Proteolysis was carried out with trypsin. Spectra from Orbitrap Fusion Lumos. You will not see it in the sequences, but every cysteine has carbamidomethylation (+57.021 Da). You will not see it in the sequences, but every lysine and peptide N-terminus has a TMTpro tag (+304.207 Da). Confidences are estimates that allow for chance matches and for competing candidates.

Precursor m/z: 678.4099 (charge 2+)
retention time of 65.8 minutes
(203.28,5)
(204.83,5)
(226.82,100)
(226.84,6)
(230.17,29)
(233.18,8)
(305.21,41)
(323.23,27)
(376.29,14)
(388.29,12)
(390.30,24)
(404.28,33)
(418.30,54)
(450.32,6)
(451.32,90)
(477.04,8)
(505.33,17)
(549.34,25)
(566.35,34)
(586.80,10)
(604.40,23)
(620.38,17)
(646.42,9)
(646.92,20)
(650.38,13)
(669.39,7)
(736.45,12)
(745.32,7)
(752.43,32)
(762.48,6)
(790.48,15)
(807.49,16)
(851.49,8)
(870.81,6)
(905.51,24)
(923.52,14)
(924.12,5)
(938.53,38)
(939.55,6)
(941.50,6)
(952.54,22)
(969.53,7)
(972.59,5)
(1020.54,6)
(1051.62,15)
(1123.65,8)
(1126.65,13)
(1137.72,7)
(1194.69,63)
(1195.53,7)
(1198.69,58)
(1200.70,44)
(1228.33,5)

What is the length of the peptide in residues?
Its length is 7 residues.

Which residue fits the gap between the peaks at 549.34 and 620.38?
Difference 71.04, in line with alanine (A) (residue mass 71.04).

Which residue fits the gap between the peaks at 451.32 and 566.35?
Measured gap 115.03 versus residue mass 115.03: a match to aspartate (D).

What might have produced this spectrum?
1. IMAGIDK (probable, 90%)

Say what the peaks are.
451.32	y1+
566.35	y2+
736.45	y4+
807.49	y5+
938.53	y6+
418.30	b1+
549.34	b2+
620.38	b3+
790.48	b5+
905.51	b6+
390.30	a1+
305.21	tag ion

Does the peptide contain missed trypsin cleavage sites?
Zero.

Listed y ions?
y1, y2, y4, y5 and y6.

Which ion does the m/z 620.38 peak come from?
The peak at m/z 620.38 comes from b3+, that is, the first 3 residues (IMA), charge 1+.